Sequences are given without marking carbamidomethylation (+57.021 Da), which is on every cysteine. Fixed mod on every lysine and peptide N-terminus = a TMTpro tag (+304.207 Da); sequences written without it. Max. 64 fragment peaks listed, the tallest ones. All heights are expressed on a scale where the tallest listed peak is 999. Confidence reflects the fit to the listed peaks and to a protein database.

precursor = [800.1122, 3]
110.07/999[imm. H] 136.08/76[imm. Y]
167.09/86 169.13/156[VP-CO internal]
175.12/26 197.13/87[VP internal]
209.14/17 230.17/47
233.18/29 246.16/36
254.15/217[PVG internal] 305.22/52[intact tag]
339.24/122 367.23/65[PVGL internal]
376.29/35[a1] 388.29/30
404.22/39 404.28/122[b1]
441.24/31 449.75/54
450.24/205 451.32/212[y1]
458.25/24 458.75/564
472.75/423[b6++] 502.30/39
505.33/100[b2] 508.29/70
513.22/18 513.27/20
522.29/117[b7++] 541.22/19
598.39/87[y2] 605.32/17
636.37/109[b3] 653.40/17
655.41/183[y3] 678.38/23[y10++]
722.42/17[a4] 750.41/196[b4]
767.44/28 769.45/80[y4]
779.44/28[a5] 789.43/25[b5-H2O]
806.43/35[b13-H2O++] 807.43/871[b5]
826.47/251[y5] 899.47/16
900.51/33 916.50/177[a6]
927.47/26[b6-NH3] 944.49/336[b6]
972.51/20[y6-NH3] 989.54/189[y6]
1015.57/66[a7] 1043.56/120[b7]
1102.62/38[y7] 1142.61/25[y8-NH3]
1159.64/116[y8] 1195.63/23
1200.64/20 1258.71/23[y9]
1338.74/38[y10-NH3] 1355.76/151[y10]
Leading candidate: VTMNGHVPVGLYGNGFK
Chance of being right: 99%
Mods: only the fixed ones | Monoisotopic mass: 2397.3124 Da | Precursor mass error: +1.0 ppm | Matched intensity: 78% | Bonds covered: 16 of 16 | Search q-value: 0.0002 | Source protein: MORC family CW-type zinc finger protein 3 (MORC3, Q14149) | Protein's organism: Homo sapiens

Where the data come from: Source species: Homo sapiens. Recorded for this sample: material: cells. Protease for the digest: trypsin. Precursors were fragmented using HCD.